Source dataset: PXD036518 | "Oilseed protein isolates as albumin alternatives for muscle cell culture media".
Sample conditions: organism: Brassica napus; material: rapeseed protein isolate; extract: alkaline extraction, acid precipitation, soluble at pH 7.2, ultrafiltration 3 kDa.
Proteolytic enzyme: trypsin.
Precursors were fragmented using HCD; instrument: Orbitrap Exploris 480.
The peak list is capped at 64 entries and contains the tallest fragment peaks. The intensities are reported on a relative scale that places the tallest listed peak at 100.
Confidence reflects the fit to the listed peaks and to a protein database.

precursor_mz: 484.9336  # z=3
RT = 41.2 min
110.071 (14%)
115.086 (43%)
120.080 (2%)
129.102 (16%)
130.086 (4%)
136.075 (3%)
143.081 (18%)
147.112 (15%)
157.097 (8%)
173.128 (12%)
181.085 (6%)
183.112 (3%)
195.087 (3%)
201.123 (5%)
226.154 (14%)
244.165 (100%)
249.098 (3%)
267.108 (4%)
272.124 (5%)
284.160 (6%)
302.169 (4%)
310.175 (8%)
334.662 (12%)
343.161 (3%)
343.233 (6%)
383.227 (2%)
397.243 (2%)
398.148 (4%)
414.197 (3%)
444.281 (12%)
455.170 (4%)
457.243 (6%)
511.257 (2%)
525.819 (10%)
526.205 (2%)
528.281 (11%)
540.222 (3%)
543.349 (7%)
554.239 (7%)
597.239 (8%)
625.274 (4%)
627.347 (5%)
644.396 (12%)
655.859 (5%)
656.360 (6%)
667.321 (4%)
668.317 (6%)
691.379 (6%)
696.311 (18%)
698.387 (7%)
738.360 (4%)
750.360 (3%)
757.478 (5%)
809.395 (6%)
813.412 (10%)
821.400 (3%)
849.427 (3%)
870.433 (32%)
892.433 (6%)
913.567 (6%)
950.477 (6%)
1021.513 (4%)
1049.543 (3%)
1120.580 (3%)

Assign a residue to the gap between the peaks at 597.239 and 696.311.
Between the peaks lies a gap of 99.072, matching valine (V), for which the residue mass is 99.068.

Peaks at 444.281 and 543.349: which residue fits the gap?
Spacing 99.068 -> valine (V), residue mass 99.068.

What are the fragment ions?
147.112: y1, 244.165: y2, 343.233: y3, 444.281: y4, 543.349: y5, 644.396: y6, 757.478: y7, 913.567: y9, 525.819: y10^2, 655.859: y12^2, 691.379: y13^2, 143.081: b2, 540.222: b5, 597.239: b6, 696.311: b7, 809.395: b8, 129.102: y1-18, 130.086: y1-17, 226.154: y2-18, 892.433: b9-18, 115.086: a2, 668.317: a7, 157.097: int GV, 173.128: int TV-28, 183.112: int TV-18, 195.087: int HG, 201.123: int TV, 249.098: int EH-18, 267.108: int EH, 284.160: int TVT-18, 302.169: int TVT, 397.243: int VTVP, 398.148: int MEH, 455.170: int MEHG, 110.071: imm H, 656.360: y12^2 iso1

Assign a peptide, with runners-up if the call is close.
AAMEHGVLTVTVPK [0.99]

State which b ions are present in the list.
b2, b5, b6, b7 and b8.

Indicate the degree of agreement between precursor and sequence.
The calculated m/z comes out at 484.9342, for an error of -1.1 ppm.

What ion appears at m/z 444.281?
m/z 444.281 is y4: the last 4 residues (TVPK), charge 1+.

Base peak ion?
Identity of m/z 244.165: y2 - the last 2 residues (PK), charge 1+.